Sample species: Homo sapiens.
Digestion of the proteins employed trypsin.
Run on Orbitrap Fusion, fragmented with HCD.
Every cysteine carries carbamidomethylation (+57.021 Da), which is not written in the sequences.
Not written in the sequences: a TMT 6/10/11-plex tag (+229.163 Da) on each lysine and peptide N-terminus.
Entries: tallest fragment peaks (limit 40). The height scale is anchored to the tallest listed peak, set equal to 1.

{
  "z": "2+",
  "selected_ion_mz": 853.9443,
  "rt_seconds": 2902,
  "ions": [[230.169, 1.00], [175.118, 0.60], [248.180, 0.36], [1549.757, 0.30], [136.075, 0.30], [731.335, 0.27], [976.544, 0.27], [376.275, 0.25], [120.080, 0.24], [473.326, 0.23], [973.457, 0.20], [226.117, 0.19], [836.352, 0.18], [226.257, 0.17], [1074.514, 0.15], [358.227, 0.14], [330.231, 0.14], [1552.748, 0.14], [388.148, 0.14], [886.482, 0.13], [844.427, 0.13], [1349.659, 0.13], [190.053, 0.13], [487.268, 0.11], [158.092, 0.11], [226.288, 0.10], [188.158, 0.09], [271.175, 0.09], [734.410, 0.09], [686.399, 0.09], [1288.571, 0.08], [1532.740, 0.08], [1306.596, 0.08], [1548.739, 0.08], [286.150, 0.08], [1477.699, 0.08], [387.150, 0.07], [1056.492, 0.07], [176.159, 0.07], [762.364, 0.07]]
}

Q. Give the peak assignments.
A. y1 175.118, y6 734.410, y8 976.544, y11 1349.659, b1 358.227, b2 487.268, b4 731.335, b5 844.427, b6 973.457, b7 1074.514, b9 1306.596, y1-NH3 158.092, y2-NH3 271.175, b7-H2O 1056.492, b9-H2O 1288.571, a1 330.231, tag ion 230.169

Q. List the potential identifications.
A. QEEDLETMTILR
P(correct): 99%
Lower-ranked matches: none found

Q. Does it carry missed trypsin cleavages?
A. The peptide contains none.

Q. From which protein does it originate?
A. Optineurin (OPTN, Q96CV9), residues 454 to 465.

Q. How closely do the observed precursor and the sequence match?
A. We calculate m/z 853.9452, so the error is -1.1 ppm.

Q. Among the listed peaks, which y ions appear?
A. y1, y6, y8 and y11.